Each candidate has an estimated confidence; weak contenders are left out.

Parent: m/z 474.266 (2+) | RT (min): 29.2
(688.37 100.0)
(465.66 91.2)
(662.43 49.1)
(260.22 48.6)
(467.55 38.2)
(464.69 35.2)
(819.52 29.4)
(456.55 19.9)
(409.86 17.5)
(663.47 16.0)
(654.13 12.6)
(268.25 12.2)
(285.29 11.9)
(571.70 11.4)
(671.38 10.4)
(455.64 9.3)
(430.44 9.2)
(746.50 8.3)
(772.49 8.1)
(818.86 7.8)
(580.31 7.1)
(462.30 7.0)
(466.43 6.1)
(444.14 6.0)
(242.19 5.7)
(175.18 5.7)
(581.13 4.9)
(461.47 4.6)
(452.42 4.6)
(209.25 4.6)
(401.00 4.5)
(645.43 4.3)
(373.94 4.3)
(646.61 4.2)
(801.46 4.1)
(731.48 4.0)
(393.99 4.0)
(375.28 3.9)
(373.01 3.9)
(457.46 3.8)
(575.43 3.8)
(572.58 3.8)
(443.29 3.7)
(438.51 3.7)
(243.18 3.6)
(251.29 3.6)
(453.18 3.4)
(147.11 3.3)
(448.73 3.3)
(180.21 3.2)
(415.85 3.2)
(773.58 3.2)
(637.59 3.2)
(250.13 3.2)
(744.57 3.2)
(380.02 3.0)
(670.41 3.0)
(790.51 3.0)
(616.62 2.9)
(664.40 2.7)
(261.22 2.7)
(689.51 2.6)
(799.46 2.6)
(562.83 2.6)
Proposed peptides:
* KMLAEDLK (secure)
Share of listed intensity explained: 41%
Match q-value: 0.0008
Stretches of unproven order: A4-E5, D6-L7
Fragment annotation: 147.11 = y1+, 260.22 = y2+ or b2+, 375.28 = y3+, 465.66 = p-H2O++, 575.43 = y5+, 671.38 = b6-NH3+ or y6-NH3+, 688.37 = y6+, 689.51 = y6+ isotope, 819.52 = y7+

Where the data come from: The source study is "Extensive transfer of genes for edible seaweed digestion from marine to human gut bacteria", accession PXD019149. The sample is from Bacteroides thetaiotaomicron. Bacteroides thetaiotaomicron strain 3731 was grown on seaweed-derived carrageenan or galactose as the sole carbon source, in triplicate. Soluble, secreted and membrane proteomes were enriched and analysed by LC-MS/MS to find proteins used in seaweed polysaccharide degradation. The enzyme used for digestion was trypsin. Instrument used: LTQ Orbitrap Classic. Fragmentation used: CID. Fragment tolerance: 0.5 m/z.